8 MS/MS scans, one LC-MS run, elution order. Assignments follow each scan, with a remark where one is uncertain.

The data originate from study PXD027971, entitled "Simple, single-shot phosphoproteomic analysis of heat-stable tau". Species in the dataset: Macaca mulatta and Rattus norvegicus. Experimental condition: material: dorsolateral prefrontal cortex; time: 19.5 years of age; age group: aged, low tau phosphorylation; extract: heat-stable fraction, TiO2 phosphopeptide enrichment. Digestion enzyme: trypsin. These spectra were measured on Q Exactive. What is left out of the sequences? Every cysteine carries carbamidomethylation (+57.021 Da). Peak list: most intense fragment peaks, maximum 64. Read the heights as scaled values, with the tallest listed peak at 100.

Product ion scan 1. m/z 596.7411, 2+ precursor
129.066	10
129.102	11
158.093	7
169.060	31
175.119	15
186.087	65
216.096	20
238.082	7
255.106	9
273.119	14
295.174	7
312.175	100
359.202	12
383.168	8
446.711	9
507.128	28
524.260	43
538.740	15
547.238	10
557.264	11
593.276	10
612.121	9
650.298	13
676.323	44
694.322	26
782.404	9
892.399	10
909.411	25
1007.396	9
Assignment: GQSQTS[Phospho]PDHR [almost certain]
Monoisotopic mass: 1191.4670 Da; Share of listed intensity explained: 65%; Backbone bonds with an ion: 5 of 9; Observed mass: 1191.468 Da
Peaks accounted for: 312.175 y2, 186.087 b2, 524.260 y4, 169.060 b2-NH3, 694.322 y6-H3PO4, 909.411 y8-H3PO4, 216.096 int(QS), 175.119 y1, 273.119 b3, 593.276 y5-H3PO4, 255.106 b3-H2O, 1007.396 y8, 383.168 b4-H2O, 158.093 a2

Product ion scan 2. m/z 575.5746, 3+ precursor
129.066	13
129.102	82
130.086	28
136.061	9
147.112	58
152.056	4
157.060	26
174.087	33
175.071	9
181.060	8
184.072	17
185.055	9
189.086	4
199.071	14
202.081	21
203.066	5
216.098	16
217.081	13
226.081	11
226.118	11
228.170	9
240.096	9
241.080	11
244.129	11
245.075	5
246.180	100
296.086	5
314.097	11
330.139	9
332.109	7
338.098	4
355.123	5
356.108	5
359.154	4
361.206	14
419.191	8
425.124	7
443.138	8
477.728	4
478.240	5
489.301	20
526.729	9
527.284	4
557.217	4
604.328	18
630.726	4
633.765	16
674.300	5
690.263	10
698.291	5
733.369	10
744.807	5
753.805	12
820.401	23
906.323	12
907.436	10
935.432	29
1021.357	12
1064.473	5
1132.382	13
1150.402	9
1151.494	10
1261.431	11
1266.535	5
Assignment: NSQEDSEDSEDKDVK [almost certain]
Monoisotopic mass: 1723.7020 Da; Share of listed intensity explained: 71%; Backbone bonds with an ion: 13 of 14; Observed mass: 1723.702 Da
Peaks accounted for: 246.180 y2, 129.102 y1-H2O, 147.112 y1, 174.087 a2, 935.432 y8, 130.086 y1-NH3, 820.401 y7, 202.081 b2, 489.301 y4, 604.328 y5, 184.072 b2-H2O, 633.765 y11^2+, 216.098 int(SQ), 361.206 y3, 199.071 int(SE-H2O), 217.081 int(SE), 753.805 y13-NH3^2+, 244.129 int(DK), 314.097 int(EDS-H2O), 1151.494 y10, 733.369 y6, 175.071 int(DS-CO), 228.170 y2-H2O, 185.055 b2-NH3, 330.139 b3, 332.109 int(EDS), 1064.473 y9, 1266.535 y11, 245.075 int(ED), 203.066 int(DS), 698.291 y12^2+, 189.086 int(SE-CO), 359.154 int(DKD)

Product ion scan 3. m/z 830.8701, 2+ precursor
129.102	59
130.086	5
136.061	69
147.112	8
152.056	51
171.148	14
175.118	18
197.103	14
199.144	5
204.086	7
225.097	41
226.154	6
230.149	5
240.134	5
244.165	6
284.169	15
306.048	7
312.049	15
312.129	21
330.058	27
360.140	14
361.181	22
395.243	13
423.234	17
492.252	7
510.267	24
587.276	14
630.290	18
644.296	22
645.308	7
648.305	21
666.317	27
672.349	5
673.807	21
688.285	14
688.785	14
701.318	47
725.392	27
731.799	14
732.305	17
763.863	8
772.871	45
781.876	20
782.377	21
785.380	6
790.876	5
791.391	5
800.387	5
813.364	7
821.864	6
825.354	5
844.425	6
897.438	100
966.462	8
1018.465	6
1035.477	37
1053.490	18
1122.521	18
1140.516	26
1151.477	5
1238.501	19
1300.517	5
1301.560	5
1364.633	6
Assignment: VVSHSSS[Phospho]PVGGPEGER [highly likely]; or VVSHSS[Phospho]SPVGGPEGER [less likely]
These differ only in where the modification sits.
Monoisotopic mass: 1659.7254 Da; Share of listed intensity explained: 50%; Backbone bonds with an ion: 11 of 15; Observed mass: 1659.726 Da
Peaks accounted for (top candidate): 897.438 y9, 701.318 y7, 225.097 int(SH), 666.317 b7-H3PO4, 1140.516 y12-H3PO4, 510.267 b5, 644.296 y6, 361.181 y3, 782.377 y8-H2O, 312.129 int(SHS), 781.876 prec-H3PO4^2+, 1238.501 y12, 1053.490 y11-H3PO4, 175.118 y1, 732.305 y14^2+ isotope, 423.234 b4, 587.276 y5, 171.148 a2, 731.799 y14^2+, 197.103 int(SH-CO), 688.785 y13^2+ isotope, 688.285 y13^2+, 966.462 y10-H3PO4, 492.252 b5-H2O, 821.864 prec-H2O^2+, 800.387 y8, 199.144 b2, 1151.477 y11

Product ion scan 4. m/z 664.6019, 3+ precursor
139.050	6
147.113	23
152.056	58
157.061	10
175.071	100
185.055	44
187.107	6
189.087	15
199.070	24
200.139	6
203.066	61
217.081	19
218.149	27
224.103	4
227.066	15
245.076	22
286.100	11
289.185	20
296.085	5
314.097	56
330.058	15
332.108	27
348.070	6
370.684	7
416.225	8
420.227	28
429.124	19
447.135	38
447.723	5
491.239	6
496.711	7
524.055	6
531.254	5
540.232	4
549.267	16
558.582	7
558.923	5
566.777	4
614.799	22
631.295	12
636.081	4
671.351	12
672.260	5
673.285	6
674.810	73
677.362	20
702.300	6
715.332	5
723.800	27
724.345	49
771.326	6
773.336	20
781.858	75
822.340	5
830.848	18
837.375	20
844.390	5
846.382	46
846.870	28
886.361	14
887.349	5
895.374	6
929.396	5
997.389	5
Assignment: DSEDVSERDS[Phospho]DKEMAAK [almost certain]
Monoisotopic mass: 1990.7827 Da; Share of listed intensity explained: 76%; Backbone bonds with an ion: 10 of 16; Observed mass: 1990.784 Da
Peaks accounted for: 175.071 a2, 781.858 y14-H3PO4^2+, 674.810 y12-H3PO4^2+, 203.066 b2, 314.097 b3-H2O, 724.345 y13-H3PO4^2+, 846.382 y15-H3PO4^2+, 185.055 b2-H2O, 447.135 b4, 420.227 y4, 218.149 y2, 332.108 b3, 723.800 y12^2+, 199.070 int(SE-H2O), 147.113 y1, 245.076 int(ED), 773.336 y13^2+, 289.185 y3, 677.362 y6, 217.081 int(SE), 429.124 b4-H2O, 830.848 y14^2+, 549.267 y5, 189.087 int(SE-CO), 227.066 int(ED-H2O), 886.361 y15-H2O^2+, 631.295 y11-H3PO4^2+, 187.107 int(VS), 673.285 b12-H3PO4^2+, 200.139 y2-H2O, 895.374 y15^2+, 822.340 y14-NH3^2+, 531.254 y5-H2O, 566.777 y10-H3PO4^2+

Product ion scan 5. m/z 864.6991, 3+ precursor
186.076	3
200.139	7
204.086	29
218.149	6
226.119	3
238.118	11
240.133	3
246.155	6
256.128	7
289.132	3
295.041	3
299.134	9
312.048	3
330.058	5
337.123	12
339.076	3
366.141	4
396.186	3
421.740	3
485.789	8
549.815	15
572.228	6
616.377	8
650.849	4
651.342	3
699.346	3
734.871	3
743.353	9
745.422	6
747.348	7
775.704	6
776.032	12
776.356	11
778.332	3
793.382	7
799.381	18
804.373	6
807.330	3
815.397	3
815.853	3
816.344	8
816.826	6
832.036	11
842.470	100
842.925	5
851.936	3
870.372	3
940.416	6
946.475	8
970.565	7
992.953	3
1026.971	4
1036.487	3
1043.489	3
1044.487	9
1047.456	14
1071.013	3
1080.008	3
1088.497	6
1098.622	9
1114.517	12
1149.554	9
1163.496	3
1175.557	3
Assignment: APS[Phospho]ASDSDSKADS[Phospho]DGAKPETVAVAR [about even]; or APSAS[Phospho]DSDSKADS[Phospho]DGAKPETVAVAR [less likely]; or APS[Phospho]ASDS[Phospho]DSKADSDGAKPETVAVAR [less likely]; or APS[Phospho]ASDSDS[Phospho]KADSDGAKPETVAVAR [less likely]
These differ only in where the modification sits.
Observed mass: 2591.075 Da
Peaks accounted for (top candidate): 842.470 y8, 549.815 y11^2+, 832.036 prec-H3PO4^3+, 238.118 b3-H3PO4, 1098.622 y11, 1044.487 y21-H3PO4^2+, 616.377 y6, 485.789 y9^2+, 200.139 int(KA), 970.565 y9, 940.416 y18-NH3^2+, 246.155 y2, 745.422 y7, 699.346 y14-H3PO4^2+, 421.740 y8^2+, 734.871 y15-H3PO4^2+, 396.186 b5-H3PO4, 1080.008 y22-H3PO4^2+

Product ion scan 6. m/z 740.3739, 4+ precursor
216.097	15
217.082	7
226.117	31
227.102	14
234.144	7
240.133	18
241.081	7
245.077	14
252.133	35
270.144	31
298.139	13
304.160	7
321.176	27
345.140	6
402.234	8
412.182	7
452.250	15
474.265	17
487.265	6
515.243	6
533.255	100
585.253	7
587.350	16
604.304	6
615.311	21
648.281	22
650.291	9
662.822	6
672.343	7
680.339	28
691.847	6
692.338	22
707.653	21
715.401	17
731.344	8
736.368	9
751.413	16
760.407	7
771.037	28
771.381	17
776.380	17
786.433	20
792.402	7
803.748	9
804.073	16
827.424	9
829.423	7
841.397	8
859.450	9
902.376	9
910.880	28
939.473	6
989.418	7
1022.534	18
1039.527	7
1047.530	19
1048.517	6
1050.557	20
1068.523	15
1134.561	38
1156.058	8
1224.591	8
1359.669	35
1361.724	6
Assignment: TPALS[Phospho]PQRPLTTQQPQSGTLKDPDSSK [more likely than not]; or T[Phospho]PALSPQRPLTTQQPQSGTLKDPDSSK [less likely]; or TPALSPQRPLT[Phospho]TQQPQSGTLKDPDSSK [less likely]
These differ only in where the modification sits.
Observed mass: 2957.466 Da
Peaks accounted for (top candidate): 533.255 y5, 1134.561 y11, 252.133 b3-H2O, 1359.669 y13, 226.117 int(PQ), 270.144 b3, 680.339 y13^2+, 321.176 y3, 648.281 y6, 1047.530 y10, 776.380 y7, 751.413 b14-H3PO4^2+, 452.250 b5-H3PO4, 216.097 int(QS), 803.748 y22^3+, 736.368 b13^2+, 234.144 y2, 672.343 b12^2+, 515.243 y5-H2O

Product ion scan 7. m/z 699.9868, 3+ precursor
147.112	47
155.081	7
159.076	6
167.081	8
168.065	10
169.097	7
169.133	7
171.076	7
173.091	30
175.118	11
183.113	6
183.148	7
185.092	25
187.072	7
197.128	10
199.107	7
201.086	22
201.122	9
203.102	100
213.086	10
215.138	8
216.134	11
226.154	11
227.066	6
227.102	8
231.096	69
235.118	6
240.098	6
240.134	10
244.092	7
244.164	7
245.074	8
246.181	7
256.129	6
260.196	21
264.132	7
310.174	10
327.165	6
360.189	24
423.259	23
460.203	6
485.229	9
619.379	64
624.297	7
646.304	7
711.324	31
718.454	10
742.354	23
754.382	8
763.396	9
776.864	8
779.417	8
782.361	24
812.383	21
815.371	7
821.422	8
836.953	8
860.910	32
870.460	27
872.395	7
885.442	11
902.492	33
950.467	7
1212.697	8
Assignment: TEEDSKS[Phospho]IKS[Phospho]DVPVYLK [more likely than not]; or TEEDS[Phospho]KSIKS[Phospho]DVPVYLK [less likely]
These differ only in where the modification sits.
Observed mass: 2096.939 Da
Peaks accounted for (top candidate): 203.102 a2, 231.096 b2, 619.379 y5, 147.112 y1, 902.492 y8-H3PO4, 360.189 int(PVY), 423.259 y3, 812.383 y13^2+, 260.196 y2, 885.442 y15-H3PO4^2+, 216.134 int(SK), 197.128 int(VP), 718.454 y6, 213.086 b2-H2O, 763.396 y13-H3PO4^2+, 245.074 int(ED), 169.133 int(VP-CO), 872.395 b8-H3PO4, 460.203 int(EDSK), 227.066 int(ED-H2O)

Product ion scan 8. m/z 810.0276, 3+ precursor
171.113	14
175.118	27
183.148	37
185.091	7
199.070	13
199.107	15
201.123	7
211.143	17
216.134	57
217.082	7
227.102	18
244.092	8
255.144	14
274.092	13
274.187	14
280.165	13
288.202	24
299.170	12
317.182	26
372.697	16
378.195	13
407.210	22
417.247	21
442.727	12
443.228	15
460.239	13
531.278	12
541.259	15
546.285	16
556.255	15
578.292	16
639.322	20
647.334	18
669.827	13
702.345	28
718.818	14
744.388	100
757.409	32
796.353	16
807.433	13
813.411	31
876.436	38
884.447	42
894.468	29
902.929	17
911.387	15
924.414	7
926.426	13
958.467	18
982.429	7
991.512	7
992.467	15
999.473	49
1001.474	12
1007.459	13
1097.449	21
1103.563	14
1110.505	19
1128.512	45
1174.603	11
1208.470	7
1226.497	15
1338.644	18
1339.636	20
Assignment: SKTPPS[Phospho]NLSPIEDAS[Phospho]PTEELR [about even]; or SKTPPSNLS[Phospho]PIEDAS[Phospho]PTEELR [about even]
These differ only in where the modification sits.
Observed mass: 2427.061 Da
Peaks accounted for (top candidate): 744.388 y6, 216.134 b2, 999.473 y9-H3PO4, 1128.512 y10-H3PO4, 884.447 y8-H3PO4, 183.148 int(PI-CO), 813.411 y7-H3PO4, 894.468 b9-H3PO4, 175.118 y1, 317.182 b3, 288.202 y2, 407.210 y7-H3PO4^2+, 1097.449 y9, 417.247 y3, 1339.636 y12-H3PO4 isotope, 1338.644 y12-H3PO4, 647.334 y5, 211.143 int(PI), 372.697 y6^2+, 546.285 y4, 911.387 y7, 1226.497 y10, 199.107 b2-NH3, 718.818 y12^2+, 669.827 y12-H3PO4^2+, 807.433 b8-H3PO4, 1007.459 y18-H3PO4^2+, 442.727 y8-H3PO4^2+, 299.170 b3-H2O, 185.091 int(SP), 982.429 y8, 1208.470 y10-H2O, 991.512 b10-H3PO4, 201.123 int(LS)